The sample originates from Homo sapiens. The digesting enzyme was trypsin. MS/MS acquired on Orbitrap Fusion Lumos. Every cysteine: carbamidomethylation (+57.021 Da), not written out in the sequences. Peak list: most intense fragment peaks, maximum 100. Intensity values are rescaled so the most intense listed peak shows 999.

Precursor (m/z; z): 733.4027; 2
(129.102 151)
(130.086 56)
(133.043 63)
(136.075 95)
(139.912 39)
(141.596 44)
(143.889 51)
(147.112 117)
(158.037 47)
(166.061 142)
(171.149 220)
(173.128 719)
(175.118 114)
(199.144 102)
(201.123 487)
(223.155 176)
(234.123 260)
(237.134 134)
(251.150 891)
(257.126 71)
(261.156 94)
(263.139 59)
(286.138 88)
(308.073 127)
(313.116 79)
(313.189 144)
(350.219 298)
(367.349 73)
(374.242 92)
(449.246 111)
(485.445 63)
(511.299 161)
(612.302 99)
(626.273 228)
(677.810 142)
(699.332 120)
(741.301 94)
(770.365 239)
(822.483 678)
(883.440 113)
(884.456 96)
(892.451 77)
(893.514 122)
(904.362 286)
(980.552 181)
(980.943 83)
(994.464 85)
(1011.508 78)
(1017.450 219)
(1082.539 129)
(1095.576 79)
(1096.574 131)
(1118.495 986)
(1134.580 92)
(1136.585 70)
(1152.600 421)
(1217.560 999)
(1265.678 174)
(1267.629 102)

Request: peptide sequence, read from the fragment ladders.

In neutral form, the 2+ precursor at m/z 733.4027 has a mass of 1464.791 Da.

y series, reading in from the C-terminus, initial value water plus a proton (19.018):
y1 147.112: +128.094 = K
y2 261.156: +114.044 = N
y3 374.242: +113.086 = L/I
y4 511.299: +137.057 = H
y ion 822.483: +311.184 = residues left unassigned
y ion 893.514: +71.031 = A
y ion 980.552: +87.038 = S
y ion 1095.576: +115.024 = D
y ion 1152.600: +57.024 = G
y ion 1265.678: +113.078 = L/I
The gap from the last y ion to the whole peptide (MH+) is 200.12, which corresponds to a gap that could be L/I + S, or T + V

From these steps alone: [gap 200.12]LGDSA[gap 311.184]HLNK. Leu and Ile weigh the same, so both are written L.

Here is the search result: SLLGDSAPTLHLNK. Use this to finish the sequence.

200.12 = SL (calculated 200.116)
311.184 = PTL (calculated 311.185)
Total: 1464.794 Da calculated, 1464.791 Da from the precursor.

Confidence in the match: high
Peak identities: y1-H2O = 129.102, y1-NH3 = 130.086, y1 = 147.112, a2 = 173.128, b2 = 201.123, y2 = 261.156, int. LGD = 286.138, y3 = 374.242, y4 = 511.299, y7 = 822.483, y8 = 893.514, y9 = 980.552, y10 = 1095.576, y11-H2O = 1134.580, y11 = 1152.600, y12 = 1265.678